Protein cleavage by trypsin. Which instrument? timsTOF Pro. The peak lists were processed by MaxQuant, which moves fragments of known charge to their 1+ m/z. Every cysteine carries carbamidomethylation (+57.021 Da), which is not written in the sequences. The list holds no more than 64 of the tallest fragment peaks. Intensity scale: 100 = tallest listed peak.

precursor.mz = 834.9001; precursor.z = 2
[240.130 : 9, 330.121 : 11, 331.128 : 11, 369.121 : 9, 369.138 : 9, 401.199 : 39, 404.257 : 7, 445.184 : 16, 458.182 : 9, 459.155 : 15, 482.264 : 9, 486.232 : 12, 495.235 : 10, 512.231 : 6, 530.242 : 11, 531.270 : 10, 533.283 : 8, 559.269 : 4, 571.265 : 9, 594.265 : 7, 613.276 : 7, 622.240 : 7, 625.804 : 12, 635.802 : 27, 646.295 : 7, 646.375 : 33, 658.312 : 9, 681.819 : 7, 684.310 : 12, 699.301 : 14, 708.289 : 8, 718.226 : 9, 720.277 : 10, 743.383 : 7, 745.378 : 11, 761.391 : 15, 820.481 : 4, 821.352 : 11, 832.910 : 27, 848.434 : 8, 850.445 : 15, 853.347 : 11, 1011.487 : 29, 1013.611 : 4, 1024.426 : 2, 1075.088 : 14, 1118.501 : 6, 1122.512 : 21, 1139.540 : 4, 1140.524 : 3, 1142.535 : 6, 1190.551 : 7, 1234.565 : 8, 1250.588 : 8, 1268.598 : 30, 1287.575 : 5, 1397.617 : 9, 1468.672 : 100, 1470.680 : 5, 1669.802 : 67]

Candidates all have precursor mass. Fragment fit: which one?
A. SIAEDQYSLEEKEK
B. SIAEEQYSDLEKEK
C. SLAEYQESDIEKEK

Answer B: SIAEEQYSDLEKEK. For the b and y ions, the match counts are 6 for A, 14 for B and 10 for C.

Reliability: 99%
Identified fragments: [(404.26, "y3 +KEK"), (533.28, "y4 +E"), (646.38, "y5 +L"), (761.39, "y6 +D"), (848.43, "y7 +S"), (1011.49, "y8 +Y"), (1139.54, "y9 +Q"), (1268.60, "y10 +E"), (1397.62, "y11 +E"), (1468.67, "y12 +A"), (401.20, "b4"), (530.24, "b5 +E"), (658.31, "b6 +Q"), (821.35, "b7 +Y"), (743.38, "y6-H2O"), (1122.51, "y9-NH3"), (1250.59, "y10-H2O"), (625.80, "y10-H2O^2"), (512.23, "b5-H2O"), (1118.50, "b10-H2O"), (458.18, "AEEQ internal")]